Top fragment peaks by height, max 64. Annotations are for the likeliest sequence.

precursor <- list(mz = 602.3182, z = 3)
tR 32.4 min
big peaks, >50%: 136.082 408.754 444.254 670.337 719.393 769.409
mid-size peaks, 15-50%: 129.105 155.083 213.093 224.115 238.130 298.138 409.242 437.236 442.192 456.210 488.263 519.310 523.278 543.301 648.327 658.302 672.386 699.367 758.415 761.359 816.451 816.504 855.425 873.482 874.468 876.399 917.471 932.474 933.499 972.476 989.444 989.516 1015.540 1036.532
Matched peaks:
y5 519.310
y7 719.393
y8 816.451
y9 873.482
y9(2+) 437.236
y10 1036.532
b4 444.254
b6 670.337
b7 769.409
b8 932.474
b9 989.516
y1-H2O 129.105
b5-H2O 523.278
b9-NH3 972.476
internal-GP 155.083
internal-PAE 298.138
internal-PAESA 456.210
Call: SKLDPEVYGPAESAITK (0.90)
Modifications: none; Elemental formula: C80H129N19O28; Monoisotopic mass: 1803.9254 Da; Precursor mass error: +4.1 ppm; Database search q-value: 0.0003; Precursor neutral mass: 1803.933 Da; Order not fixed by the main ion series: S1-D4, P5-E6, A11-E12, S13-K17

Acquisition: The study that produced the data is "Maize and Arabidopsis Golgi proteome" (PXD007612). Species in the dataset: Arabidopsis thaliana and Zea mays. The peptides come from proteins digested with trypsin. Acquisition was done on TripleTOF 5600.